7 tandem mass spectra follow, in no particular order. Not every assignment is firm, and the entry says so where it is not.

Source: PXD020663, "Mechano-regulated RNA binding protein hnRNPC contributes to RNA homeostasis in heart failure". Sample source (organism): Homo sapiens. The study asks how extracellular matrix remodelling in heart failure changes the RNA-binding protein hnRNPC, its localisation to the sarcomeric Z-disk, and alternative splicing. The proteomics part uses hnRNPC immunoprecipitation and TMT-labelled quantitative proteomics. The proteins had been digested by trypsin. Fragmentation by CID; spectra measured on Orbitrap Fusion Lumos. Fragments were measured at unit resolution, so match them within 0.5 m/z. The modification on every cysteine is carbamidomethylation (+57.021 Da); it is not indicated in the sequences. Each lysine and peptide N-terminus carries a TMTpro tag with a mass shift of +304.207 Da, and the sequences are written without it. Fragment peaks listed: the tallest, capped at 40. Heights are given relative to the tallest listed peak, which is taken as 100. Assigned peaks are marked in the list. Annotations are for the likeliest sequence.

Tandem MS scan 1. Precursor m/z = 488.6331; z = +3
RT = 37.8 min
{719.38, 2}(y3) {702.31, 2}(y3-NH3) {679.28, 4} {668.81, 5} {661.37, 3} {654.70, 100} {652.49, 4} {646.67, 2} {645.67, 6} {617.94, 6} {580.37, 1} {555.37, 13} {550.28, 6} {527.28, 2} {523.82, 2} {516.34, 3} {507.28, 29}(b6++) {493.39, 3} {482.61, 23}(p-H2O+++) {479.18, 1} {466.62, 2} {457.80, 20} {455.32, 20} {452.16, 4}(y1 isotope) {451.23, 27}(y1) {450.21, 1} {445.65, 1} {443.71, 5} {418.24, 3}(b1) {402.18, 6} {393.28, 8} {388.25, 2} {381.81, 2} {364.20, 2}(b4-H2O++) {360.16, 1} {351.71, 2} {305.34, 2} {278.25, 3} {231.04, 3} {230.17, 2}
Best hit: LDIVMHK
Certainty: low, 60%
Measured neutral mass: 1462.877 Da

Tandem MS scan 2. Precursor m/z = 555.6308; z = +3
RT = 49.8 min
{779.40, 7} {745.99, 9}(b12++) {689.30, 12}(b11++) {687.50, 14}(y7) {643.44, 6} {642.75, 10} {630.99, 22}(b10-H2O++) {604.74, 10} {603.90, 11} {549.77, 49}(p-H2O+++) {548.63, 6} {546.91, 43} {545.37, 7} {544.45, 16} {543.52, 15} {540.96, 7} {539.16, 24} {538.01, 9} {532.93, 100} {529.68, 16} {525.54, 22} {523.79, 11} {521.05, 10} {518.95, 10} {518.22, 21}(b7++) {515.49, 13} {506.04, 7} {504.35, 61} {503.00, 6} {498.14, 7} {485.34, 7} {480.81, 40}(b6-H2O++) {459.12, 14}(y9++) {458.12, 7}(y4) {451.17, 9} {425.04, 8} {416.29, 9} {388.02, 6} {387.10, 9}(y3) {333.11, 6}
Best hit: NEEATEGATAVLR
Certainty: fairly high, 90%
PTMs: only the fixed ones
Bonds covered: 7 of 12
Measured neutral mass: 1663.871 Da

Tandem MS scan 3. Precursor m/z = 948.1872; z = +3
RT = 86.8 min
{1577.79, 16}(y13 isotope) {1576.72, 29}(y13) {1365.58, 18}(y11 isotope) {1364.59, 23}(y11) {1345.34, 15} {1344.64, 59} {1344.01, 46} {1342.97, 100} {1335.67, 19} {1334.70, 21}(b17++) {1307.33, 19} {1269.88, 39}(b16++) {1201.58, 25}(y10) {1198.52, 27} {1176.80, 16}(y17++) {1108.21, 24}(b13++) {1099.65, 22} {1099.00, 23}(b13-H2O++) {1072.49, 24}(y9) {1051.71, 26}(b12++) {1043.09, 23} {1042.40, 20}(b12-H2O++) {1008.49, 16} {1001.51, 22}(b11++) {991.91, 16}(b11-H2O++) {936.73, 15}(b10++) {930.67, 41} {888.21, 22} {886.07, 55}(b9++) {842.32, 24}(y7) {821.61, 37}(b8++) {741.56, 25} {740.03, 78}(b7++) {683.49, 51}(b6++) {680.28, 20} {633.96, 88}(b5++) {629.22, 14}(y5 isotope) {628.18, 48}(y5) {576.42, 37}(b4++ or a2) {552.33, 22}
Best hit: WLKDDVLYETETLPNLER
Certainty: high, 99%
PTMs: only the fixed ones
Bonds covered: 12 of 17
Measured neutral mass: 2841.540 Da

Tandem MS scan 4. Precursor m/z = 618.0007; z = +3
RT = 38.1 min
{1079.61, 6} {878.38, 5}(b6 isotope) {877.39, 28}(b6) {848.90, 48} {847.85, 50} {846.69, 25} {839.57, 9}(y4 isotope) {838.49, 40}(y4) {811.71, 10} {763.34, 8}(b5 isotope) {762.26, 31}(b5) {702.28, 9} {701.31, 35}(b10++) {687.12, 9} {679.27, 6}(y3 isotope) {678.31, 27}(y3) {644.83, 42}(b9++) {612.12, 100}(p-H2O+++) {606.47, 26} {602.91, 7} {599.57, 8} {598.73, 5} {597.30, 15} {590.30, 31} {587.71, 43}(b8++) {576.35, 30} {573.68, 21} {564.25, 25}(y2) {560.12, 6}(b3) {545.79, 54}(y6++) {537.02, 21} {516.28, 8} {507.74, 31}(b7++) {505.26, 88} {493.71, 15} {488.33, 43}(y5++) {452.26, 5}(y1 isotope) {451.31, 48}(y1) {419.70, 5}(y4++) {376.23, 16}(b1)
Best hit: ALASDDHCNLK
Certainty: high, 99%
PTMs: only the fixed ones
Bonds covered: 8 of 10
Measured neutral mass: 1850.980 Da

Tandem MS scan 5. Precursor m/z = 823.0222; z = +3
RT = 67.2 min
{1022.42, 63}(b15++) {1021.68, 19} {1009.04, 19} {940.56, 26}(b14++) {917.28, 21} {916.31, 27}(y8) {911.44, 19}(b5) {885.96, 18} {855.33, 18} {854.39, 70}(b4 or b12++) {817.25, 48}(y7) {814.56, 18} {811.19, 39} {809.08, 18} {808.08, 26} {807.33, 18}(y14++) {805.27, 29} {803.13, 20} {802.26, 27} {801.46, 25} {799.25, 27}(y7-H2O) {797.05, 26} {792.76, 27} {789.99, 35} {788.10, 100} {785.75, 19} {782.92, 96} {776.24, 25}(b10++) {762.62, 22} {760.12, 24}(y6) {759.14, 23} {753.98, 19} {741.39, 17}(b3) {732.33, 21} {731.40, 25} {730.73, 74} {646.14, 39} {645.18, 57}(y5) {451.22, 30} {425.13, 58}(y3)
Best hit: FCEIGSDDCYVGDGYSYR
Certainty: fairly high, 90%
PTMs: only the fixed ones
Bonds covered: 9 of 17
Measured neutral mass: 2466.045 Da

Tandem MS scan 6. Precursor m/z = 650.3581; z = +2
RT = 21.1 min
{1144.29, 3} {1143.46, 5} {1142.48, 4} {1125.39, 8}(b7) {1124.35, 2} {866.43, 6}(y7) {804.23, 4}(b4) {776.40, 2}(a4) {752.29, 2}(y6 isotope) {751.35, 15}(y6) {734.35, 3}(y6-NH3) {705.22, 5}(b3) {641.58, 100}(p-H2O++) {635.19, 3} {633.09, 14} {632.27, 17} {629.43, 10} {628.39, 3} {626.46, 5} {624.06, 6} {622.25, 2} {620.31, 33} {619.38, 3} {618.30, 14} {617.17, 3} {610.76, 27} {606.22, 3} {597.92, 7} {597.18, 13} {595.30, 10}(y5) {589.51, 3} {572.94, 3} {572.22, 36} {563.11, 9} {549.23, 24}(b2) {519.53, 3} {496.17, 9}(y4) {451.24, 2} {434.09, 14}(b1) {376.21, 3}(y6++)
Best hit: EDRVPHSR
Certainty: high, 99%
PTMs: only the fixed ones
Bonds covered: 5 of 7
Measured neutral mass: 1298.702 Da

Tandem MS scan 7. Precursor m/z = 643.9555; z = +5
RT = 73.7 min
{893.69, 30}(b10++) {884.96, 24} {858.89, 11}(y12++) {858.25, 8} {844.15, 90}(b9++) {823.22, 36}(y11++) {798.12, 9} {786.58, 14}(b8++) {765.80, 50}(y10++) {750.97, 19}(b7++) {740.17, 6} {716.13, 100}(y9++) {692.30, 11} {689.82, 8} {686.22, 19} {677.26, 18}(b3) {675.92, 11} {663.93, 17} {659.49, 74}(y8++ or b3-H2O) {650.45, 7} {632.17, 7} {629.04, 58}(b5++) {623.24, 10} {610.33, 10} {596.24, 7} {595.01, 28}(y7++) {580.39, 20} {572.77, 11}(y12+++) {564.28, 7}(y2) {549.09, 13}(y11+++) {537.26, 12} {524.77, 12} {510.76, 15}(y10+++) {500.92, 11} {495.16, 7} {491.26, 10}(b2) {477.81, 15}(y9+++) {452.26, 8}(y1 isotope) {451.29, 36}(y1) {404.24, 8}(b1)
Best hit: VSWFKDEADVLEDDRTHIK
Certainty: high, 99%
PTMs: only the fixed ones
Bonds covered: 11 of 18
Measured neutral mass: 3214.741 Da